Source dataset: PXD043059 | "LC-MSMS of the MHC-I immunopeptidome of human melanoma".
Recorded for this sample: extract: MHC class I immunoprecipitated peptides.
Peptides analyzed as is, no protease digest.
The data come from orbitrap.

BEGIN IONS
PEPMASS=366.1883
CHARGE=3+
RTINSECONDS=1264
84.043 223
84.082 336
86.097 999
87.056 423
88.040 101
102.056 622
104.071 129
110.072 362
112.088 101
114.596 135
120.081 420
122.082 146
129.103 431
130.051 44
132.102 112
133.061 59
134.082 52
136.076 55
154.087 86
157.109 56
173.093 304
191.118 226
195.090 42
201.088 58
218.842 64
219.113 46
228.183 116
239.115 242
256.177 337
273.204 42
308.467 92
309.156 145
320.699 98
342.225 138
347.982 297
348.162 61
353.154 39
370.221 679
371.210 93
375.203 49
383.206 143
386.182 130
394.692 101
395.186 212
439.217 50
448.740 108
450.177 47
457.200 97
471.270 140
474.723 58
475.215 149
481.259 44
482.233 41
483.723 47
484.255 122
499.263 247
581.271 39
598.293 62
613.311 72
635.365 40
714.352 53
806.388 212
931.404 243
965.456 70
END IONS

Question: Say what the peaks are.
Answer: y1 (132.102) | y3 (383.206) | y4 (484.255) | y5 (598.293) | b2 (256.177) | b3 (370.221) | b4 (499.263) | b5 (613.311) | b6 (714.352) | b8 (965.456) | y5-NH3 (581.271) | b4-H2O (481.259) | b4-NH3 (482.233) | b8-NH3 2+ (474.723) | a2 (228.183) | a3 (342.225) | a4 (471.270) | Imm-E-H2O (84.043) | Imm-L/I (86.097) | Imm-N (87.056) | Imm-E (102.056) | Imm-H (110.072) | Imm-R-NH3 (112.088)

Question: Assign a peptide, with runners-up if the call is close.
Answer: RVNENTHNL, probability 99%

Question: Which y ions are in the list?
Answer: y1, y3, y4 and y5.

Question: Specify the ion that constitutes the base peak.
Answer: m/z 86.097: Imm-L/I, the immonium ion of leucine or isoleucine.